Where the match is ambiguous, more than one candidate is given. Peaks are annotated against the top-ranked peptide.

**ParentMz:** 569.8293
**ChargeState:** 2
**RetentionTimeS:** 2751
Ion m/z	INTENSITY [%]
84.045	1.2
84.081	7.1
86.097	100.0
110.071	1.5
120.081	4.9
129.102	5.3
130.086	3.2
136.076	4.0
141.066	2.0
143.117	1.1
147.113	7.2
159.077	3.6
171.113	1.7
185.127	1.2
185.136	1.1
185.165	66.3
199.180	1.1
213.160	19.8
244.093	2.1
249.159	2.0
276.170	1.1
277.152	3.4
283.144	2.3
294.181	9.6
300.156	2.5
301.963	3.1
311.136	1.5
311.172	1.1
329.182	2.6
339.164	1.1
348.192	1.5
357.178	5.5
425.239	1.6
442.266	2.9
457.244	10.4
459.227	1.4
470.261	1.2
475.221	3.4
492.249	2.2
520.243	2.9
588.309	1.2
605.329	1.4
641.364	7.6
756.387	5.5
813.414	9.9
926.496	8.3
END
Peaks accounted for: y1 +K 147.113, y2 +F 294.181, y3 +Y 457.244, y5 +AL 641.364, y6 +N[Deamidated] 756.387, y7 +G 813.414, y8 +L 926.496, b2 +LV 213.160, y1-H2O 129.102, y1-NH3 130.086, y2-H2O 276.170, y2-NH3 277.152, a2 185.165, int(LG-CO) 143.117, int(LG) 171.113, int(AL) 185.127, int(GN[Deamidated]A) 244.093, int(YF-CO) 283.144, int(N[Deamidated]AL) 300.156, int(YF) 311.136, int(ALY) 348.192, int(LGN[Deamidated]A) 357.178, immonium K-NH3 84.081, immonium L/I 86.097, immonium F 120.081, immonium Y 136.076
First choice: LVLGN[Deamidated]ALYFK (0.99)
Chemical formula: C56H87N11O14; Monoisotopic mass: 1137.6434 Da; Matched intensity: 88%; Backbone bonds with an ion: 7 of 9; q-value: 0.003; Measured neutral mass: 1137.644 Da; Order not shown by the fragments: L1-V2, A6-L7

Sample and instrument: The study's record names Hordeum vulgare and Rhizopus arrhizus. Conditions of this sample: treatment: solid-state fermentation with Rhizopus oryzae. Digestion of the proteins employed trypsin. The fragmentation method was HCD, and the measurements were made on Q Exactive HF.